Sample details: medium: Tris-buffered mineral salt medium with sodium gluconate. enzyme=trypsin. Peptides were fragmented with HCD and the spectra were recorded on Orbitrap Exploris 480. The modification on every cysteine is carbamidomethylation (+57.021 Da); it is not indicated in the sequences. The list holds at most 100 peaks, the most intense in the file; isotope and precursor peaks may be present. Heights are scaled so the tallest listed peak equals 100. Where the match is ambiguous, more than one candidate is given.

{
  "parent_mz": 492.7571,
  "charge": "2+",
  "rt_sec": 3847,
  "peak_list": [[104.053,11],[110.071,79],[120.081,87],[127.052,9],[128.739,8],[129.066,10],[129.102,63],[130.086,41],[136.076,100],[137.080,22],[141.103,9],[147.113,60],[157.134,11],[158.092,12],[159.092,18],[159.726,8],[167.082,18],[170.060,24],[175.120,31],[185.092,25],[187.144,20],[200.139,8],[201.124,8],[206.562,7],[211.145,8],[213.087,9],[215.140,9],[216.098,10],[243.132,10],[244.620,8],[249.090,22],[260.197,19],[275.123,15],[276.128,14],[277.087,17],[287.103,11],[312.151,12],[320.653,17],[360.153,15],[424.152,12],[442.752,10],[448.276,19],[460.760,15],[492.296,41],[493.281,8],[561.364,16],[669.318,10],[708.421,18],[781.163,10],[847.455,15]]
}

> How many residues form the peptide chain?
Peptide length = 8 residues.

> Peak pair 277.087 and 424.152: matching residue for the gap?
Delta = 147.065; match: phenylalanine (F) (residue mass 147.068).

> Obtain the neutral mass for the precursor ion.
The value is 983.500 Da, the product of (m/z − 1.00728) and 2.

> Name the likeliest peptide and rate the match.
M(ox)EFLSTIK (prob. 99%)

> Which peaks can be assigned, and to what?
ion	m/z
imm. F	120.08
y1-H2O	129.10
y1	147.11
y1-NH3	130.09
a2	249.09
y2	260.20
y4	448.28
y6	708.42
b2	277.09
y5	561.36
b3-CH4SO	360.15
p-CH4SO(2+)	460.76
b3	424.15
imm. M	104.05
b2-CH4SO	213.09

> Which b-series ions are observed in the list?
b2 and b3.

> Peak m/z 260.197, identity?
m/z 260.197 is assigned as y2, that is, the last 2 residues (IK), charge 1+.